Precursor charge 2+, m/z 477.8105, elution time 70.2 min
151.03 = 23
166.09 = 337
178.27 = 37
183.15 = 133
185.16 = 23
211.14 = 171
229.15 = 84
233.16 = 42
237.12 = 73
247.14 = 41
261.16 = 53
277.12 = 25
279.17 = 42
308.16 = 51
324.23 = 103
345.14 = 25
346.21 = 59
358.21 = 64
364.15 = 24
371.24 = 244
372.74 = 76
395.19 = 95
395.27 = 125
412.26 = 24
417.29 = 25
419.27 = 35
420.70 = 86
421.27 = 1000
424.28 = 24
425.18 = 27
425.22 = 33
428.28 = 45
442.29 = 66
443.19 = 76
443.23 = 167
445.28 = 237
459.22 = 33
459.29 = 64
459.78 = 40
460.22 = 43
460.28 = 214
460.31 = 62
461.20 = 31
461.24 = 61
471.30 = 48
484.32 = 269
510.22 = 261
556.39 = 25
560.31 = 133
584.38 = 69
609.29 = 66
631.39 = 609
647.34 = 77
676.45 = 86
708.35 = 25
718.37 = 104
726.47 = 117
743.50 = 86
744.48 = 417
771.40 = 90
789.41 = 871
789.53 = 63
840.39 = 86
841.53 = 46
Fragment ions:
371.24  y3
484.32  y4
631.39  y5
744.48  y6
372.74  y6^2
841.53  y7
421.27  y7^2
211.14  b2
324.23  b3
471.30  b4
584.38  b5
419.27  b7^2
183.15  a2
556.39  a5
233.16  int IF-CO
261.16  int IF
358.21  int PIF
Plausible peptides:
1. LPIFLPRV (99%)
Modified residues: none
Elemental formula: C48H79N11O9
Calculated monoisotopic mass: 953.6062 Da
Precursor mass error: +0.2 ppm
Share of listed intensity explained: 43%
Backbone bonds with an ion: 6 of 7
Protein match: Melanophilin (MLPH, Q9BV36)
Location: 512-519
Observed mass: 953.606 Da
Another precursor seems to contribute: VFVVDSAAF (2+, m/z 477.75): y1 166.09, y2 237.12, b2 247.14, y3 308.16, b3 346.21, b4 445.28, y5 510.22, b5 560.31, y6 609.29, b6 647.34, y7 708.35, b7 718.37, b8 789.41

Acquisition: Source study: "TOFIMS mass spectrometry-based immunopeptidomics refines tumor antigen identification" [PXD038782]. Source organism: Homo sapiens. Recorded for this sample: extract: HLA ligand immunoaffinity purification; method: Orbitrap Fusion Lumos DDA. Data were acquired on peptides that had not been treated with a protease. The method of fragmentation was CID.